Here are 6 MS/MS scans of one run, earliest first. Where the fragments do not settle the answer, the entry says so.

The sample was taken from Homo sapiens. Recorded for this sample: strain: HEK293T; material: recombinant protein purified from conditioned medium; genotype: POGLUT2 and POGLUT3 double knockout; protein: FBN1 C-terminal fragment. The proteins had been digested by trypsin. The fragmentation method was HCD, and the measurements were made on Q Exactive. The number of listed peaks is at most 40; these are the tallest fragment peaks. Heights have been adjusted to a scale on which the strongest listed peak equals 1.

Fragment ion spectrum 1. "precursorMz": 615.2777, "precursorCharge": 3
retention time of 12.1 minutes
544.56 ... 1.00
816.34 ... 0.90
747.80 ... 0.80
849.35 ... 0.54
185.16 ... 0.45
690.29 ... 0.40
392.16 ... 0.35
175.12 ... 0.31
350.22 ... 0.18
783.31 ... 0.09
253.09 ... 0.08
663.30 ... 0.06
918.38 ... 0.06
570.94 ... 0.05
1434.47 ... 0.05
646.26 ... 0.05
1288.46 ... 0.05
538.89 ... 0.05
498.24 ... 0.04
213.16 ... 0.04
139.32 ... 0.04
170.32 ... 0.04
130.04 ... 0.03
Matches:
#1 VIHDVC[+57.0215]RN[+0.9840]GEC[+57.0215]VNDR (0.90)
Modifications: carbamidomethylation on C6, deamidation on N8 and carbamidomethylation on C11; Formula: C72H118N26O27S2; Order not fixed by the main ion series: V1-I2, V5-N8, G9-D14
Labelled peaks:
175.12 → y1
185.16 → a2
213.16 → b2
253.09 → internal-HD
350.22 → b3
498.24 → b8 2+
544.56 → y13 3+
646.26 → y5-NH3
690.29 → y11 2+
747.80 → y12 2+
816.34 → y13 2+
849.35 → y7

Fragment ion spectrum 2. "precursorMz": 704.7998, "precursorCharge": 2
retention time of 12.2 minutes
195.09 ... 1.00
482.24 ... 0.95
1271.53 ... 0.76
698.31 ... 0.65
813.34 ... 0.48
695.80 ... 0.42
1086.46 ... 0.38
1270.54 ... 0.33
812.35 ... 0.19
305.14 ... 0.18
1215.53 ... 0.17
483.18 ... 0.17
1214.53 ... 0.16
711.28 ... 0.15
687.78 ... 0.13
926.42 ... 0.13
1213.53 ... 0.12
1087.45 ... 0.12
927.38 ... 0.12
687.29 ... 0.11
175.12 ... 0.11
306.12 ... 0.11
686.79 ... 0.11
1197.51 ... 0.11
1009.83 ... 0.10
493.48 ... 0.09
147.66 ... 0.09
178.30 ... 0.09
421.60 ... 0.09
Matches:
#1 HGQC[+57.0215]IN[+0.9840]TDGSYR (0.99)
Modifications: carbamidomethylation on C4 and deamidation on N6; Formula: C56H85N19O22S; Order not fixed by the main ion series: T7-D8, G9-Y11
Labelled peaks:
175.12 → y1
195.09 → b2
305.14 → b3-H2O
306.12 → b3-NH3
482.24 → y4
483.18 → b4
695.80 → parent-H2O 2+
698.31 → y6
711.28 → b6
813.34 → y7
926.42 → y8
1086.46 → y9
1197.51 → y10-NH3
1214.53 → y10
1215.53 → y10 isotope
1271.53 → y11

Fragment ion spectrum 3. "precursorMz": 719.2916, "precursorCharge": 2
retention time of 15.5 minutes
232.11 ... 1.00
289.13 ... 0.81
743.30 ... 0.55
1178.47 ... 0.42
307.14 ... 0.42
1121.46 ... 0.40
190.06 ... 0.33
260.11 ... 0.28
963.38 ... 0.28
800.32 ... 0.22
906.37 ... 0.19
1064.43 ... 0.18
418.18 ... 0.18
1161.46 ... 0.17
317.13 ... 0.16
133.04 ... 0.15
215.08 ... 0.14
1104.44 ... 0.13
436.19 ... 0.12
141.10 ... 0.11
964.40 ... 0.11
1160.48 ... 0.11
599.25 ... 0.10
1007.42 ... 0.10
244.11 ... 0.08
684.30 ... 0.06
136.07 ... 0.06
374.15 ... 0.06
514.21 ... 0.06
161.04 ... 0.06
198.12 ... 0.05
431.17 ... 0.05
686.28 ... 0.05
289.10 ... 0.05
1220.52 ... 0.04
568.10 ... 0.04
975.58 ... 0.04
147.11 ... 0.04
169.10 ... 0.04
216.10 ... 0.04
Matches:
#1 [+57.0215]-C[+57.0215]VNTYGSYEC[+57.0215]K (0.65)
#2 none of these (0.35)
Labelled peaks:
133.04 → immonium C(cam)
136.07 → immonium Y
147.11 → y1
190.06 → a1
216.10 → internal-NT
289.13 → a2
307.14 → y2
317.13 → b2
418.18 → y3-H2O
431.17 → b3
436.19 → y3
514.21 → b4-H2O
599.25 → y4
686.28 → y5
743.30 → y6
906.37 → y7
1007.42 → y8
1104.44 → y9-NH3
1121.46 → y9
1220.52 → y10

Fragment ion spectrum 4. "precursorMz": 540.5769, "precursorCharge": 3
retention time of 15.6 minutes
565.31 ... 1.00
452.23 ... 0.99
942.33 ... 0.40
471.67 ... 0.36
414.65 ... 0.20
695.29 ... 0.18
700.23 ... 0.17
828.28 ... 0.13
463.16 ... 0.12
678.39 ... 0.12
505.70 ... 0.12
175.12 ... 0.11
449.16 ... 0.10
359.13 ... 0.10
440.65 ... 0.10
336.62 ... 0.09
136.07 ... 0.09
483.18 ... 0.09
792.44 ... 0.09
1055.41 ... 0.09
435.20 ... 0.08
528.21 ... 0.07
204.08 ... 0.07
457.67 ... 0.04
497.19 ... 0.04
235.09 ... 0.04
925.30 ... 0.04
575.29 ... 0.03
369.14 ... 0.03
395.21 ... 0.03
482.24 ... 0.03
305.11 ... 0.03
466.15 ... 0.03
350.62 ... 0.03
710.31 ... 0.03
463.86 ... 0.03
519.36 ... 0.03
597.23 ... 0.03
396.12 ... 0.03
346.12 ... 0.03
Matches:
#1 [+57.0215]-C[+57.0215]QHGC[+57.0215]QNIIGGYR (0.35)
#2 [+57.0215]-C[+57.0215]QHGC[+57.0215]QNILGGYR (0.35)
#3 none of these (0.30)
I/L variants: identical fragment masses.
Labelled peaks (best match):
136.07 → immonium Y
175.12 → y1
346.12 → b2
350.62 → b5 2+
395.21 → y3
414.65 → b6 2+
435.20 → y4-NH3
452.23 → y4
463.16 → b7-NH3 2+
466.15 → b3-NH3
471.67 → b7 2+
483.18 → b3
528.21 → b8 2+
565.31 → y5
678.39 → y6
700.23 → b5
792.44 → y7
828.28 → b6
925.30 → b7-NH3
942.33 → b7
1055.41 → b8

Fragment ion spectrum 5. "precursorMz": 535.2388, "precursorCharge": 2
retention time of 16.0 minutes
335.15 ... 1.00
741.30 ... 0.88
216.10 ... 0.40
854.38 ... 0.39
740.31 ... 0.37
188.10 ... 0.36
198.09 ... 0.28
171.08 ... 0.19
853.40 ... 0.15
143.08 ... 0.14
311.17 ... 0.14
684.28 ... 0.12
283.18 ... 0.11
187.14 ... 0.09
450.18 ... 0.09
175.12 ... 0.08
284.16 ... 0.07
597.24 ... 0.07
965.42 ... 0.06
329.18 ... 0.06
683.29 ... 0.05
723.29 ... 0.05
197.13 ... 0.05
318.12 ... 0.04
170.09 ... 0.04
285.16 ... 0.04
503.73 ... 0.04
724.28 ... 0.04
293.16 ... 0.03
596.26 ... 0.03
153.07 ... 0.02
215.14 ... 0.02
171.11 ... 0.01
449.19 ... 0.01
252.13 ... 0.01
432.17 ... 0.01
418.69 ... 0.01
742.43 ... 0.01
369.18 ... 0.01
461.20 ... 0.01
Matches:
#1 NTIGSFN[+0.9840]C[+57.0215]R (0.99)
Modifications: deamidation on N7 and carbamidomethylation on C8; Formula: C43H68N14O16S; Order not fixed by the main ion series: N1-T2
Labelled peaks:
171.11 → internal-IG
175.12 → y1
187.14 → internal-TI-CO
188.10 → a2
197.13 → internal-TI-H2O
198.09 → b2-H2O
215.14 → internal-TI
216.10 → b2
311.17 → b3-H2O
318.12 → y2-NH3
329.18 → b3
335.15 → y2
369.18 → b4-NH3
418.69 → y7-H2O 2+
432.17 → y3-H2O
450.18 → y3
597.24 → y4
684.28 → y5
723.29 → y6-H2O
741.30 → y6
854.38 → y7

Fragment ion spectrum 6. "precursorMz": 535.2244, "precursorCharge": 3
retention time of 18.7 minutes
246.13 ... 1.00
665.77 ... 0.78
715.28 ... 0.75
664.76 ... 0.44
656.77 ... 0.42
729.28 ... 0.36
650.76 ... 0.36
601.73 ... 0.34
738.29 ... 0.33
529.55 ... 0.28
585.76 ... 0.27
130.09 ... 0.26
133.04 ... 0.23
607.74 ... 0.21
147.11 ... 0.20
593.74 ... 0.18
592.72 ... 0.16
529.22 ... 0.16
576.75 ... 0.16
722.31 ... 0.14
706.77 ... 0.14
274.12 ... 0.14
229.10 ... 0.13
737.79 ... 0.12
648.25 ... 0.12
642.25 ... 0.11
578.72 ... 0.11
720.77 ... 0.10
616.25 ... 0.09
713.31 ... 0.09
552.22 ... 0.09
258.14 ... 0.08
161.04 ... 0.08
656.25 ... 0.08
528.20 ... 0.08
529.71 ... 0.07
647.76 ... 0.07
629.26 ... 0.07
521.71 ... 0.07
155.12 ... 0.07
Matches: unassigned